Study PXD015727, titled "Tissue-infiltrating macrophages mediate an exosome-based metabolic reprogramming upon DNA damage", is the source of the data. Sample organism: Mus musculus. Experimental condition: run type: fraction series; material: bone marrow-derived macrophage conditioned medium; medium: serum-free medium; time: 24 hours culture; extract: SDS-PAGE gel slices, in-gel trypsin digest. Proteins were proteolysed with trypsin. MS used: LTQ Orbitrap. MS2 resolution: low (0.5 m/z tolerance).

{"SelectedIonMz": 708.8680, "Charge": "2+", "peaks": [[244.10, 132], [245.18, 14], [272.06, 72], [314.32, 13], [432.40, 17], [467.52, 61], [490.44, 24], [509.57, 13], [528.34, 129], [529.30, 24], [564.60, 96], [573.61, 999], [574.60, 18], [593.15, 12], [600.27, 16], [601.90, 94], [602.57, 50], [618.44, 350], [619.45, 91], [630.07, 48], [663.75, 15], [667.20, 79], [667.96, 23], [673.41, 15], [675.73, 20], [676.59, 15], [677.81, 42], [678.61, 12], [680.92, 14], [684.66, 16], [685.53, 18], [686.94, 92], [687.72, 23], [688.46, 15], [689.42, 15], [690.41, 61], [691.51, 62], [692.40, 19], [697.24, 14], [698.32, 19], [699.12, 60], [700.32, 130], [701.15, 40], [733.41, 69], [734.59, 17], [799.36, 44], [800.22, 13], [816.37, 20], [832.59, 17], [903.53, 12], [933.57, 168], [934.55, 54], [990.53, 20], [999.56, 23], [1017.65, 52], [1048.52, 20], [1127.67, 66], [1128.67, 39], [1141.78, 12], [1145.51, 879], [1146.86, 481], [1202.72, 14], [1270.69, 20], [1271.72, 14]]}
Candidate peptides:
1. (cam)-TLPDTVDWREK 0.80
Fragment assignments:
a2	244.10
b2	272.06
y7^2+	467.52
y9-H2O^2+	564.60
y9^2+	573.61
y4	618.44
y4 iso1	619.45
y10^2+	630.07
y5	733.41
y5 iso1	734.59
b7	799.36
b7 iso1	800.22
y7	933.57
y7 iso1	934.55
y9-H2O	1127.67
y9	1145.51
b10	1270.69
b10 iso1	1271.72